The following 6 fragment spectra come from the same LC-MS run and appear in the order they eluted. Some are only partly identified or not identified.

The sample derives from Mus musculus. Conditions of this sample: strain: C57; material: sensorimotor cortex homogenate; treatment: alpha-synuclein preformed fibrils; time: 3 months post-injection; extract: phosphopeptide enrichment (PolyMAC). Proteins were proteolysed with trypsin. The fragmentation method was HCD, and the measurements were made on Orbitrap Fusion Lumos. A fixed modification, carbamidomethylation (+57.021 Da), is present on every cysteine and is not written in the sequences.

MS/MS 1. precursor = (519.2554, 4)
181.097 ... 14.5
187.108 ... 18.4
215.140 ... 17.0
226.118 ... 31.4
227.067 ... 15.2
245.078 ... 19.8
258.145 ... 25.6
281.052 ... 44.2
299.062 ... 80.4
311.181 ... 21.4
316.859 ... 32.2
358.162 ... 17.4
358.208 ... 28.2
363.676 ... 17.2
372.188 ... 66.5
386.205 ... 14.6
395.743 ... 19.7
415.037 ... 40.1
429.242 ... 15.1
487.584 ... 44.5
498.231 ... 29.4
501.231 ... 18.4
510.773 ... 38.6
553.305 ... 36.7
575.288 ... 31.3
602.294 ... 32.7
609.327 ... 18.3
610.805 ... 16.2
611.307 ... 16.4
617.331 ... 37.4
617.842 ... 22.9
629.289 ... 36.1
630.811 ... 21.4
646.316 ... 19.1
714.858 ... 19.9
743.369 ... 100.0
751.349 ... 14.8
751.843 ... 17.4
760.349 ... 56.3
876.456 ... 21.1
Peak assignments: 646.32 y5; 743.37 y6; 372.19 y6(2+); 358.21 b3; 602.29 b10(2+); 258.15 y2-NH3; 386.21 y3-NH3; 501.23 y4-NH3; 629.29 y5-NH3; 363.68 y6-NH3(2+); 553.31 b10-H3PO4(2+); 617.33 b11-H3PO4(2+)
Proposed peptide: KTQPQKVS[+79.9663]PEQPQDQQK
Match confidence: 85%
Runners-up: -
Molecular formula: C84H141N26O33P
Calculated mass: 2072.9892 Da
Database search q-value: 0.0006
Protein's organism: Mus musculus

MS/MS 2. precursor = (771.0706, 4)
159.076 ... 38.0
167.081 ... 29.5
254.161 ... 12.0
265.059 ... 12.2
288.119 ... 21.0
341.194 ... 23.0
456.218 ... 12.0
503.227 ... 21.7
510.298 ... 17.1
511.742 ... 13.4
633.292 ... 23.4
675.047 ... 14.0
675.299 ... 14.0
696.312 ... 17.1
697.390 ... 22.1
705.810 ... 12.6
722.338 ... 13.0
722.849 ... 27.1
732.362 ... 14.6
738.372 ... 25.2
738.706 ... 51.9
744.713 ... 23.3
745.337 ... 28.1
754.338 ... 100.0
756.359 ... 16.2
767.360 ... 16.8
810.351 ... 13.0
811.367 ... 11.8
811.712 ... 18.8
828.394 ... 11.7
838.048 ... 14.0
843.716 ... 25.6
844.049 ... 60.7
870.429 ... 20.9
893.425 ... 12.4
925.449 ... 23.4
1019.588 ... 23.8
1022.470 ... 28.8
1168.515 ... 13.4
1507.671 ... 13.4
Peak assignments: 341.19 y3; 456.22 y4; 1168.52 y20(2+); 844.05 y22(3+); 159.08 b2; 288.12 b3; 705.81 y13-H3PO4(2+); 1507.67 y14-H3PO4; 754.34 y14-H3PO4(2+)
Proposed peptide: TGEPS[+79.9663]PPHDVLHEPPDTVS[+79.9663]DDDKDHGK
Match confidence: 60%
Runners-up: TGEPS[+79.9663]PPHDVLHEPPDT[+79.9663]VSDDDKDHGK (prob. 30%)
Same sequence; the site is what is uncertain.
Protein's organism: Mus musculus

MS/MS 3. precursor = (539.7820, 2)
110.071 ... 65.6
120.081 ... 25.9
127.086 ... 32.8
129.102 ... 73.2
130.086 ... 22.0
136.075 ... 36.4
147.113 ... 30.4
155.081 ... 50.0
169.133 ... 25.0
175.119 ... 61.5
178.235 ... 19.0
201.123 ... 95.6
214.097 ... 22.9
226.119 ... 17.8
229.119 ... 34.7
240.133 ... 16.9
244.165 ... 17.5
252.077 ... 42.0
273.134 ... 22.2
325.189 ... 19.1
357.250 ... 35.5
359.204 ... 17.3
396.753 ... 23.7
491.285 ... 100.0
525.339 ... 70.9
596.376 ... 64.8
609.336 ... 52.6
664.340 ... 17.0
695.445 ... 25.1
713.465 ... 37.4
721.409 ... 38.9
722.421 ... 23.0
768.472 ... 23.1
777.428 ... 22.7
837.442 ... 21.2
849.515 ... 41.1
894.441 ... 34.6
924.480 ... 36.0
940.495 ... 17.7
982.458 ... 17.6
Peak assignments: 175.12 y1; 609.34 y5; 722.42 y6; 837.44 y7; 924.48 y8; 155.08 b2; 127.09 a2; 136.08 immonium Y
Proposed peptide: GPSDITGYIR
Match confidence: 99%
Runners-up: -
Molecular formula: C47H75N13O16
Calculated mass: 1077.5455 Da
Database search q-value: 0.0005
Protein's organism: Mus musculus
Apparently also in the isolation window: DLGPVAPAPIK, charge 2, m/z 539.32; its peaks: 147.11 y1; 229.12 b2; 357.25 y3; 525.34 y5; 596.38 y6; 695.45 y7; 849.52 y9

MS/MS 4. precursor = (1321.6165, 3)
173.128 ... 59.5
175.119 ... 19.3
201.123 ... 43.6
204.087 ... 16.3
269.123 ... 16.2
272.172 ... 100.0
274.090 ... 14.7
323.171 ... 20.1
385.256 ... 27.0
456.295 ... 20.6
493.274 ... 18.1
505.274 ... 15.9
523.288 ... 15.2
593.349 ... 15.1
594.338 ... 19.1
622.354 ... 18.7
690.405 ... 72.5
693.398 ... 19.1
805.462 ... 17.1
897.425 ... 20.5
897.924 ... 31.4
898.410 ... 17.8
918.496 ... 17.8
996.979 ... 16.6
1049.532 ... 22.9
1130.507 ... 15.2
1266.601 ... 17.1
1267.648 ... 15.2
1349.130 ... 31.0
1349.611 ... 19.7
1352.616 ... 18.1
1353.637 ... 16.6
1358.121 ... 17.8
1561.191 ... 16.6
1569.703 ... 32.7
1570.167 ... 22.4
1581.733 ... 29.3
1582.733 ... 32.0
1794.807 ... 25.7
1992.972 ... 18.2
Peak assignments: 175.12 y1; 272.17 y2; 385.26 y3; 456.30 y4; 593.35 y5; 690.41 y6; 918.50 y8; 1049.53 y9; 1352.62 y12; 1581.73 y15; 897.43 y17(2+); 1130.51 y21(2+); 201.12 b2; 1569.70 y31-NH3(2+); 1794.81 y36-H2O(2+); 523.29 b6-H2O; 622.35 b7-H2O; 693.40 b8-H2O; 173.13 a2; 269.12 int(PGN); 897.92 y17(2+)+i; 1582.73 y15+i
Proposed peptide: TVVGPSVAPGNTAPSPSSPTS[+79.9663]PTPDGTASSEMNNPHAIPR
Match confidence: 25%
Runners-up: TVVGPSVAPGNTAPS[+79.9663]PSSPTSPTPDGTASSEMNNPHAIPR (prob. 20%); TVVGPSVAPGNTAPSPSS[+79.9663]PTSPTPDGTASSEMNNPHAIPR (prob. 15%); TVVGPSVAPGNTAPSPSSPTSPT[+79.9663]PDGTASSEMNNPHAIPR (prob. 10%)
Same sequence; the site is what is uncertain.

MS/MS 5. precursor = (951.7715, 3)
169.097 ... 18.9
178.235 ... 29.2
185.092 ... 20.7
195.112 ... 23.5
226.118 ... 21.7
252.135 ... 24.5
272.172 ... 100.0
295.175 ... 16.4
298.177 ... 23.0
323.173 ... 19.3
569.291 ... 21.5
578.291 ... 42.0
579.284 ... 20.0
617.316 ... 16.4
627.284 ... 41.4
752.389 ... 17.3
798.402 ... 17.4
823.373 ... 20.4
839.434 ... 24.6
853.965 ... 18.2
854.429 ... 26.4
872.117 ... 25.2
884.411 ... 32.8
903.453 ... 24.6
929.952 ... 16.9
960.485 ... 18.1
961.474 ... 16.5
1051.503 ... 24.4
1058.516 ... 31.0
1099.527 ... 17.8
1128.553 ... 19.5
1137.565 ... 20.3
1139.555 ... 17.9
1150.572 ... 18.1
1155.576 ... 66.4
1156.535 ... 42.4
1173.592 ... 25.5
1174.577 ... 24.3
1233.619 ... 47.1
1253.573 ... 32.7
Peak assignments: 272.17 y2; 1253.57 y10; 627.28 y10(2+); 185.09 b2; 298.18 b3; 1051.50 b11; 1150.57 b12; 798.40 y7-H3PO4; 961.47 y8-H3PO4; 1058.52 y9-H3PO4; 1155.58 y10-H3PO4; 578.29 y10-H3PO4(2+); 1233.62 b13-H3PO4; 617.32 b13-H3PO4(2+); 169.10 int(AP); 195.11 int(PP)
Proposed peptide: SPLLSASHSGNVT[+79.9663]PTAPPYLQESS[+79.9663]PR
Match confidence: 65%
Runners-up: SPLLSASHSGNVT[+79.9663]PTAPPYLQES[+79.9663]SPR (prob. 10%); SPLLS[+79.9663]ASHSGNVTPTAPPYLQESS[+79.9663]PR (prob. 5%)
Same sequence; the site is what is uncertain.

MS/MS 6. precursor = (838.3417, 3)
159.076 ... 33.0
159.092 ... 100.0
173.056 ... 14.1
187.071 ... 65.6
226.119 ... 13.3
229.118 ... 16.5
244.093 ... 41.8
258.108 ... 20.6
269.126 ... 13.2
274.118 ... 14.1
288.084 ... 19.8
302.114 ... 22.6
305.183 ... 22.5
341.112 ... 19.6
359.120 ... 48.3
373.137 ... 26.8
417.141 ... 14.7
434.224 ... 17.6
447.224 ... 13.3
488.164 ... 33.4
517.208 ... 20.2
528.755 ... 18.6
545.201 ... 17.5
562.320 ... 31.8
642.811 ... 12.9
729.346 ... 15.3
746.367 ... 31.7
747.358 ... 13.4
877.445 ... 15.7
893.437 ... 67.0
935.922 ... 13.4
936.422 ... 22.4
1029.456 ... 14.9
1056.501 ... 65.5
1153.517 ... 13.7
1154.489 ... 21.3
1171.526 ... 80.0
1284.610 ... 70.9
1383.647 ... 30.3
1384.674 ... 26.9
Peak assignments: 305.18 y3; 434.22 y4; 562.32 y5; 1154.49 y9; 187.07 b2; 244.09 b3; 359.12 b4; 545.20 b5; 746.37 y7-H3PO4; 893.44 y8-H3PO4; 447.22 y8-H3PO4(2+); 1056.50 y9-H3PO4; 528.76 y9-H3PO4(2+); 1171.53 y10-H3PO4; 1284.61 y11-H3PO4; 642.81 y11-H3PO4(2+); 935.92 y16-H3PO4(2+); 341.11 b4-H2O; 159.08 a2; 517.21 a5; 173.06 int(DG); 229.12 int(EV); 258.11 int(QE); 274.12 int(DW-CO); 288.08 int(DGD); 302.11 int(DW); 373.14 int(DQE); 417.14 int(DWD); 488.16 int(DDQE); 159.09 immonium W; 936.42 y16-H3PO4(2+)+i
Proposed peptide: ADGDWDDQEVLDYFS[+79.9663]DKESAK
Match confidence: 99%
Runners-up: -
Molecular formula: C105H150N25O45P
Calculated mass: 2511.9955 Da
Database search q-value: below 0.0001
Protein's organism: Mus musculus